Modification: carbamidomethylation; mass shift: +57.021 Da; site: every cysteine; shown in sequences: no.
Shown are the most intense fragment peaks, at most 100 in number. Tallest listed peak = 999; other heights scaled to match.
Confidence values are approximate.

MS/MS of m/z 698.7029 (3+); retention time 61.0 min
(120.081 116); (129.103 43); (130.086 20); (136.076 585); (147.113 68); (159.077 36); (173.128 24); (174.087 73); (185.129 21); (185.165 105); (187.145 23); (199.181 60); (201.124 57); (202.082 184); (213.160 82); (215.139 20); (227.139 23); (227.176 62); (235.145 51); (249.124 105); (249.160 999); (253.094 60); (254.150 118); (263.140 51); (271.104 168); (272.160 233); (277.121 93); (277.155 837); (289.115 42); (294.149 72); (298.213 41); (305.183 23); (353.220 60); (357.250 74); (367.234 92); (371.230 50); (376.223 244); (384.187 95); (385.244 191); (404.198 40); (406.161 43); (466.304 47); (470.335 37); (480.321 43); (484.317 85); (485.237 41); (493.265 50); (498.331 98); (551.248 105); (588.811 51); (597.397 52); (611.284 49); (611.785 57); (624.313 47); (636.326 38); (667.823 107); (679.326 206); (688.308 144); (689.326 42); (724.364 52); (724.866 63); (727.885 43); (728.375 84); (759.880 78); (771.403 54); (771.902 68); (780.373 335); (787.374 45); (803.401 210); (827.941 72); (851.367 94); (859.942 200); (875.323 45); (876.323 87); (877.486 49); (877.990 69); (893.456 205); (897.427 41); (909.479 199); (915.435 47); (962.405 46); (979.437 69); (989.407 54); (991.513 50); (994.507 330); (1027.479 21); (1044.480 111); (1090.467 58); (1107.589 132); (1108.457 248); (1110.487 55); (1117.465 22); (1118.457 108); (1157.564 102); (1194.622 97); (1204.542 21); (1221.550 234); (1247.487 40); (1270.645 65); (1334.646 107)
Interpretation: LYVLSALLIEQYHEQM[+15.9949]K - very high
Monoisotopic mass: 2093.0867 Da
Error: +0.1 ppm
Annotation: 147.113 -> y1, 294.149 -> y2, 551.248 -> y4, 688.308 -> y5, 851.367 -> y6, 979.437 -> y7, 1108.457 -> y8, 1221.550 -> y9, 611.284 -> y9^2+, 1334.646 -> y10, 667.823 -> y10^2+, 724.364 -> y11^2+, 759.880 -> y12^2+, 803.401 -> y13^2+, 859.942 -> y14^2+, 909.479 -> y15^2+, 277.155 -> b2, 376.223 -> b3, 129.103 -> y1-H2O, 130.086 -> y1-NH3, 277.121 -> y2-NH3, 404.198 -> y3-H2O, 624.313 -> y5-CH4SO, 787.374 -> y6-CH4SO, 915.435 -> y7-CH4SO, 962.405 -> y7-NH3, 1044.480 -> y8-CH4SO, 1090.467 -> y8-H2O, 1157.564 -> y9-CH4SO, 1204.542 -> y9-NH3, 1270.645 -> y10-CH4SO, 727.885 -> y12-CH4SO^2+, 771.403 -> y13-CH4SO^2+, 827.941 -> b14-H2O^2+, 249.160 -> a2, 159.077 -> internal-SA, 173.128 -> internal-LS-CO, 185.129 -> internal-AL, 185.165 -> internal-VL-CO, 199.181 -> internal-LL-CO, 201.124 -> internal-LS, 213.160 -> internal-VL, 227.176 -> internal-LL, 235.145 -> internal-YV-CO, 254.150 -> internal-LSA-H2O, 263.140 -> internal-YV, 272.160 -> internal-LSA, 298.213 -> internal-ALL, 371.230 -> internal-VLSA, 385.244 -> internal-LSAL, 136.076 -> imm(Y), 611.785 -> y9^2+ iso1, 724.866 -> y11^2+ iso1, 771.902 -> y13-CH4SO^2+ iso1

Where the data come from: Organism of origin: Homo sapiens. Proteolytic enzyme: trypsin. Precursor fragmentation: HCD.